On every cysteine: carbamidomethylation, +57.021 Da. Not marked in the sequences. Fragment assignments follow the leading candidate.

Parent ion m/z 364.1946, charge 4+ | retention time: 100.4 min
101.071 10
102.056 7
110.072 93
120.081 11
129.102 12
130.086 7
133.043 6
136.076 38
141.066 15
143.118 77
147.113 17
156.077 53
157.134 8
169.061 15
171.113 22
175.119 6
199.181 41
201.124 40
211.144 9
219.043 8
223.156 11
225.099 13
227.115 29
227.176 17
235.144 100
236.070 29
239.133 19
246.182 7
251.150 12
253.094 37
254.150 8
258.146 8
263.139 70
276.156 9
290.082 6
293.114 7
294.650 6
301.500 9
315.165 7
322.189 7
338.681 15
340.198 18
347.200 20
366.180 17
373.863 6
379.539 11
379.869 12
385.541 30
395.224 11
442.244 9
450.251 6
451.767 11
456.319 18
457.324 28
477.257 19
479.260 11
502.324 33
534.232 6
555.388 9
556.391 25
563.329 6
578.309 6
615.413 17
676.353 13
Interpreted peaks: 156.077 (y1 +H); 227.115 (y2 +A); 340.198 (y3 +I); 477.257 (y4 +H); 239.133 (y4++); 676.353 (y6 +AQ); 338.681 (y6++); 395.224 (y7++ +L); 451.767 (y8++ +L); 347.200 (y9+++ +H); 385.541 (y10+++ +D); 442.244 (y12+++ +GI); 322.189 (y3-H2O); 294.650 (y5-NH3++); 169.061 (b2-H2O); 534.232 (b5-H2O); 102.056 (a1); 366.180 (int. IDH); 450.251 (int. LAQH); 479.260 (int. IDHL); 101.071 (immonium Q); 110.072 (immonium H)
Leading candidate: EGIDHLLAQHIAH (99%)
Modified residues: none; Calculated monoisotopic mass: 1452.7474 Da; Precursor error: +1.3 ppm; Matched intensity: 34%; Neutral mass: 1452.749 Da; Cleavage: one end was not made by the enzyme; Order taken from the database: G2-I3, A8-Q9

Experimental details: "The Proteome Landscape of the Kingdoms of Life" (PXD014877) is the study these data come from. The sample: organism: Gallus gallus; fraction: high-pH fraction 7. Peptides were generated by digestion with trypsin. Spectra were recorded on Q Exactive using HCD fragmentation.